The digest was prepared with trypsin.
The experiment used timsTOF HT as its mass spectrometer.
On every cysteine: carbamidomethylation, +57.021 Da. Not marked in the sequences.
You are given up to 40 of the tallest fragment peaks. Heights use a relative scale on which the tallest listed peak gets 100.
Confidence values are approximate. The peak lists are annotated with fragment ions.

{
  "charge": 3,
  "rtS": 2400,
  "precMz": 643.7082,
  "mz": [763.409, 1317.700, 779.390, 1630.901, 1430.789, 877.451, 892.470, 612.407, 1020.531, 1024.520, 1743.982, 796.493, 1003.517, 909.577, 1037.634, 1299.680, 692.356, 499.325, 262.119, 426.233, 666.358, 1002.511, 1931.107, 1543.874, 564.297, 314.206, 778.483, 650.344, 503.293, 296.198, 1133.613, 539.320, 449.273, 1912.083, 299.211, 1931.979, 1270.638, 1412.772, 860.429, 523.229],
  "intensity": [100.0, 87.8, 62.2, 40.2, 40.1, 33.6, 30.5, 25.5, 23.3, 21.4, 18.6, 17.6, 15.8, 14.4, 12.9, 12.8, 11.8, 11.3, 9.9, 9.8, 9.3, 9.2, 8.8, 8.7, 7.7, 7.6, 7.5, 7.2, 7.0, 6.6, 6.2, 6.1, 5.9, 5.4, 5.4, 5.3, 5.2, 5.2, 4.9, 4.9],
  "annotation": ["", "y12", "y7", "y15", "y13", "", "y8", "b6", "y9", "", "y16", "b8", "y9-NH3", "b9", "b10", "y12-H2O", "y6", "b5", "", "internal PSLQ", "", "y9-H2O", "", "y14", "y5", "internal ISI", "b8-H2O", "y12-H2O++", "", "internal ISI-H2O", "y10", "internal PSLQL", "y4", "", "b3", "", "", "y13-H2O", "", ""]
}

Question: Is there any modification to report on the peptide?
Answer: Modifications to report: none.

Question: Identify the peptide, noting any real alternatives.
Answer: GKISILPSLQLSQDSSKK
How sure: secure
Not ruled out: none found
Further peaks fit a co-eluting peptide: FNFNPYQTVR/2 at m/z 643.32, with 262.119 [b2], 503.293 [y4], 523.229 [b4], 666.358 [y5], 763.409 [y6], 877.451 [y7], 1024.520 [y8]